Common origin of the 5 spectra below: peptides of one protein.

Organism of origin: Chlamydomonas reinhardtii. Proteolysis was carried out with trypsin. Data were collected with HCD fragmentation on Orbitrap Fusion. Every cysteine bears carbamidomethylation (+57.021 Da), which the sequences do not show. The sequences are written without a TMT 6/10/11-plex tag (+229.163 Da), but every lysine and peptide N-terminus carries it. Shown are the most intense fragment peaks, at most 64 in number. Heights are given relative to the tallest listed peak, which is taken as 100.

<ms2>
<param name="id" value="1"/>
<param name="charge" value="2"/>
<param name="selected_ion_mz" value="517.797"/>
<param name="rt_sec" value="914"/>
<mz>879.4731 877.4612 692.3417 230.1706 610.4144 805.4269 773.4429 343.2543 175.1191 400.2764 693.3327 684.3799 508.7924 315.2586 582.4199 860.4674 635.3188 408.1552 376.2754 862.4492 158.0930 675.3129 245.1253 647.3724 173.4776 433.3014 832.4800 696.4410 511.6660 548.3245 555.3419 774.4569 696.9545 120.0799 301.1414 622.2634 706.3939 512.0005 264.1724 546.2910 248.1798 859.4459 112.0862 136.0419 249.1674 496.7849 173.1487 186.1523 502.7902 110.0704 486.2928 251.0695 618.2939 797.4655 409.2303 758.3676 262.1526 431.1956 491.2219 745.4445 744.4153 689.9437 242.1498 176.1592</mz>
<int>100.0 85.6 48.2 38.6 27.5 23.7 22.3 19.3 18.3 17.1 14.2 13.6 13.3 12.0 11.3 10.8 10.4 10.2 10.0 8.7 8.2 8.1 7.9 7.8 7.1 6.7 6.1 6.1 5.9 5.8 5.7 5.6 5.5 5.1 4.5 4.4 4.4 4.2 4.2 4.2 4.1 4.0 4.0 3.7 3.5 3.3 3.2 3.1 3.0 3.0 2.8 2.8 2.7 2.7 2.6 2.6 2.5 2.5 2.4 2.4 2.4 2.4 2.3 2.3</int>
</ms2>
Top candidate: LGPIM[+31.9898]SR
Confidence: 90%
Close rivals: none
Labelled peaks: 175.1191 -> y1 +R, 262.1526 -> y2 +S, 635.3188 -> y5 +PIM[+31.9898], 692.3417 -> y6 +G, 343.2543 -> b1 +L, 400.2764 -> b2 +G, 610.4144 -> b4 +PI, 773.4429 -> b5 +M[+31.9898], 158.0930 -> y1-NH3, 245.1253 -> y2-NH3, 408.1552 -> y3-NH3, 618.2939 -> y5-NH3, 675.3129 -> y6-NH3, 315.2586 -> a1, 582.4199 -> a4, 745.4445 -> a5, 508.7924 -> precursor-H2O++, 431.1956 -> int(GPIM[+31.9898]), 112.0862 -> R-NH3 immonium, 230.1706 -> whole tag

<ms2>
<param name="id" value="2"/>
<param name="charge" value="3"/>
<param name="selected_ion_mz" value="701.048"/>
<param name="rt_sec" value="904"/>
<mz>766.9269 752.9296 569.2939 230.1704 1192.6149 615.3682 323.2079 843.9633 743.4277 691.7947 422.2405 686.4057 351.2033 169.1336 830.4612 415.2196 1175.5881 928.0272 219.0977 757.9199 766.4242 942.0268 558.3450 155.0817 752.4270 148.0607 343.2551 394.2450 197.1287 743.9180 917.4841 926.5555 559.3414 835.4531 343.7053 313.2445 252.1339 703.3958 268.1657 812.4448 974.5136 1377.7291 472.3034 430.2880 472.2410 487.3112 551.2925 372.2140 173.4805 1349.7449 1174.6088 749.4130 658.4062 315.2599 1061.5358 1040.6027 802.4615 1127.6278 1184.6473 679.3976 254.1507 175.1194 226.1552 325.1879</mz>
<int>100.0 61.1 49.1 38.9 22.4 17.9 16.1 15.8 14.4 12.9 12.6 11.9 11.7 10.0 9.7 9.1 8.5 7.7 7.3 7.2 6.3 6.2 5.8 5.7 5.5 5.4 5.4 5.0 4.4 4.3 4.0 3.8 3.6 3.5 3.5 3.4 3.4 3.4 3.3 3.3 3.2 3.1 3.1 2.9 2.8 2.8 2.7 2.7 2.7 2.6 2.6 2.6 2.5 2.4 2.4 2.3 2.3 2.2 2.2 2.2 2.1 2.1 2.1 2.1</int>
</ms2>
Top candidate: LSGAGAGSSGSNKPGPVAE
Confidence: 99%
Close rivals: none
Labelled peaks: 148.0607 -> y1 +E, 219.0977 -> y2 +A, 415.2196 -> y4 +PV, 472.2410 -> y5 +G, 569.2939 -> y6 +P, 926.5555 -> y7 +K, 1040.6027 -> y8 +N, 1127.6278 -> y9 +S, 1184.6473 -> y10 +G, 343.2551 -> b1 +L, 430.2880 -> b2 +S, 487.3112 -> b3 +G, 558.3450 -> b4 +A, 615.3682 -> b5 +G, 686.4057 -> b6 +A, 743.4277 -> b7 +G, 830.4612 -> b8 +S, 917.4841 -> b9 +S, 974.5136 -> b10 +G, 1061.5358 -> b11 +S, 1175.5881 -> b12 +N, 766.9269 -> b13++ +K, 843.9633 -> b15++ +PG, 942.0268 -> b17++ +PV, 812.4448 -> b8-H2O, 757.9199 -> b13-H2O++, 835.4531 -> b15-NH3++, 315.2599 -> a1, 658.4062 -> a6, 802.4615 -> a8, 155.0817 -> int(PG), 169.1336 -> int(PV-CO), 197.1287 -> int(PV), 252.1339 -> int(PGP), 254.1507 -> int(GPV), 268.1657 -> int(PVA), 325.1879 -> int(GPVA), 351.2033 -> int(PGPV), 422.2405 -> int(PGPVA), 559.3414 -> int(SNK), 230.1704 -> whole tag

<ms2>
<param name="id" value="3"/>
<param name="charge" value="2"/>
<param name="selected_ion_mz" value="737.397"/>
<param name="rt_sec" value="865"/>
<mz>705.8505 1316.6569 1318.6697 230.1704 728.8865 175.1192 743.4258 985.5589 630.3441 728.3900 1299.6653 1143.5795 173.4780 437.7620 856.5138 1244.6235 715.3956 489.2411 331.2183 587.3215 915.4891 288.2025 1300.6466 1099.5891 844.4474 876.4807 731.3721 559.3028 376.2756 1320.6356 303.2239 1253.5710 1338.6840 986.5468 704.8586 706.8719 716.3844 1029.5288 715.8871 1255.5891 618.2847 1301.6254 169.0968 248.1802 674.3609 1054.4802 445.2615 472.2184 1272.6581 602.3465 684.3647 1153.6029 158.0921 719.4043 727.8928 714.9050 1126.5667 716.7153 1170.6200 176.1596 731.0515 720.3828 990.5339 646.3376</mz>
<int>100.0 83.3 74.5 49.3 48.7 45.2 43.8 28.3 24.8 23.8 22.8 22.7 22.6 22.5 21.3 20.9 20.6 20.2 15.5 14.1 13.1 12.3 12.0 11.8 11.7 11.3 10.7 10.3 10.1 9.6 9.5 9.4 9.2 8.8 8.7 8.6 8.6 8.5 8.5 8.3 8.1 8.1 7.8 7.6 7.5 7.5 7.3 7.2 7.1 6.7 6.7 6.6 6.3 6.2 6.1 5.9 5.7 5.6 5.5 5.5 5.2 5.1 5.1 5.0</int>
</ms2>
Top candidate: TNNALLENAER
Confidence: 99%
Close rivals: none
Labelled peaks: 175.1192 -> y1 +R, 489.2411 -> y4 +NAE, 618.2847 -> y5 +E, 731.3721 -> y6 +L, 844.4474 -> y7 +L, 915.4891 -> y8 +A, 1029.5288 -> y9 +N, 1143.5795 -> y10 +N, 331.2183 -> b1 +T, 445.2615 -> b2 +N, 559.3028 -> b3 +N, 630.3441 -> b4 +A, 743.4258 -> b5 +L, 856.5138 -> b6 +L, 985.5589 -> b7 +E, 1099.5891 -> b8 +N, 1170.6200 -> b9 +A, 1299.6653 -> b10 +E, 158.0921 -> y1-NH3, 472.2184 -> y4-NH3, 1126.5667 -> y10-NH3, 1153.6029 -> b9-NH3, 303.2239 -> a1, 602.3465 -> a4, 728.3900 -> precursor-H2O++, 728.8865 -> precursor-NH3++, 230.1704 -> whole tag

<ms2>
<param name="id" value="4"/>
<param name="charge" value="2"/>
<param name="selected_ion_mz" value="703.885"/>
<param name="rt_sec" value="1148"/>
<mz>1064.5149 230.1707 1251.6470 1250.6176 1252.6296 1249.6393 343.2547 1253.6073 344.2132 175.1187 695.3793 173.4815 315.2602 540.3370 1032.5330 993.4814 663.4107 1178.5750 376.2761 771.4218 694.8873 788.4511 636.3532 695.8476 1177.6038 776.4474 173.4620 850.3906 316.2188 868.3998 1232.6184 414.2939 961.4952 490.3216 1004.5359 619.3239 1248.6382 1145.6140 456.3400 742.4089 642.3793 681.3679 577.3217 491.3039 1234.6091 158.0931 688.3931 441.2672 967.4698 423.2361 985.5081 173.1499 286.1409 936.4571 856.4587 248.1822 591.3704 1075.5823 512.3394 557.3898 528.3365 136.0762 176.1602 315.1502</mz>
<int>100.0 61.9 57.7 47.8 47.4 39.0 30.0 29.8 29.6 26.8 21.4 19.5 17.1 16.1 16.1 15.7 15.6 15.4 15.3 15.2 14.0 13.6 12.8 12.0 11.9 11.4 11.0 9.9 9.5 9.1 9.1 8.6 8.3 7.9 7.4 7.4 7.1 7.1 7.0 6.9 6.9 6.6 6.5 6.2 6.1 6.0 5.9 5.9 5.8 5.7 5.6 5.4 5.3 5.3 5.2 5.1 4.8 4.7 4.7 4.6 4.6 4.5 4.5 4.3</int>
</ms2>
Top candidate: IAGGGGEW[+3.9949]AISR
Confidence: 90%
Close rivals: none
Labelled peaks: 175.1187 -> y1 +R, 636.3532 -> y5, 936.4571 -> y9, 993.4814 -> y10 +G, 1064.5149 -> y11 +A, 343.2547 -> b1 +I, 414.2939 -> b2 +A, 528.3365 -> b4 +GG, 642.3793 -> b6 +GG, 771.4218 -> b7 +E, 961.4952 -> b8 +W[+3.9949], 1032.5330 -> b9 +A, 1145.6140 -> b10 +I, 158.0931 -> y1-NH3, 619.3239 -> y5-NH3, 315.2602 -> a1, 1004.5359 -> a9, 694.8873 -> precursor-H2O++, 695.3793 -> precursor-NH3++, 230.1707 -> whole tag

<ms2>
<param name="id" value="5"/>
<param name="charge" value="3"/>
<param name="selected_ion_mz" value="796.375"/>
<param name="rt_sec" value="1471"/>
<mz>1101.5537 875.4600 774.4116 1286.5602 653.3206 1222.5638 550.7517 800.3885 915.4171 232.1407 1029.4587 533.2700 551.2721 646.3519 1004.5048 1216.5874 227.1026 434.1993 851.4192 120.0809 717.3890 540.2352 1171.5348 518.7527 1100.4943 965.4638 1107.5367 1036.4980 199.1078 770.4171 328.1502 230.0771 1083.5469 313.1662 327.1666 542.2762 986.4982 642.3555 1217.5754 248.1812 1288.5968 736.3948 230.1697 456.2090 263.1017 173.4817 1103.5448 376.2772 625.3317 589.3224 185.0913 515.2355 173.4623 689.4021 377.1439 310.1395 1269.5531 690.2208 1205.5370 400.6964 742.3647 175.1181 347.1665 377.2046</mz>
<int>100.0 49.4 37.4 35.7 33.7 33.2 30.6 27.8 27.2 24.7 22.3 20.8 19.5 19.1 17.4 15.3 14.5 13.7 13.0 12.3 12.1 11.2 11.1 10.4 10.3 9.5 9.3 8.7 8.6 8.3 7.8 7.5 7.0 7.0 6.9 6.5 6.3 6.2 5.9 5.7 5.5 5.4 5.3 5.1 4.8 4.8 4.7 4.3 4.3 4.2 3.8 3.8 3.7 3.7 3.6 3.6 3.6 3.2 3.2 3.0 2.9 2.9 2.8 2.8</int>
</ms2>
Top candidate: M[+15.9949]M[+31.9898]LFDNAADPETGAIVSDGR
Confidence: 90%
Close rivals: none
Labelled peaks: 175.1181 -> y1 +R, 232.1407 -> y2 +G, 347.1665 -> y3 +D, 434.1993 -> y4 +S, 533.2700 -> y5 +V, 646.3519 -> y6 +I, 717.3890 -> y7 +A, 774.4116 -> y8 +G, 875.4600 -> y9 +T, 1004.5048 -> y10 +E, 1101.5537 -> y11 +P, 1216.5874 -> y12 +D, 377.2046 -> b1 +M[+15.9949], 540.2352 -> b2 +M[+31.9898], 653.3206 -> b3 +L, 800.3885 -> b4 +F, 915.4171 -> b5 +D, 1029.4587 -> b6 +N, 1100.4943 -> b7 +A, 1171.5348 -> b8 +A, 1286.5602 -> b9 +D, 986.4982 -> y10-H2O, 1083.5469 -> y11-H2O, 542.2762 -> y11-H2O++, 589.3224 -> b3-CH4SO, 736.3948 -> b4-CH4SO, 851.4192 -> b5-CH4SO, 965.4638 -> b6-CH4SO, 1036.4980 -> b7-CH4SO, 1107.5367 -> b8-CH4SO, 1222.5638 -> b9-CH4SO, 625.3317 -> a3, 199.1078 -> int(PE-CO), 227.1026 -> int(PE), 230.0771 -> int(DN), 263.1017 -> int(FD), 310.1395 -> int(PET-H2O), 328.1502 -> int(PET), 377.1439 -> int(FDN), 456.2090 -> int(PETGA), 120.0809 -> F immonium, 230.1697 -> whole tag

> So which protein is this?
1,3-beta-glucan synthase (CHLRE_13g574900v5, A0A2K3CZX6).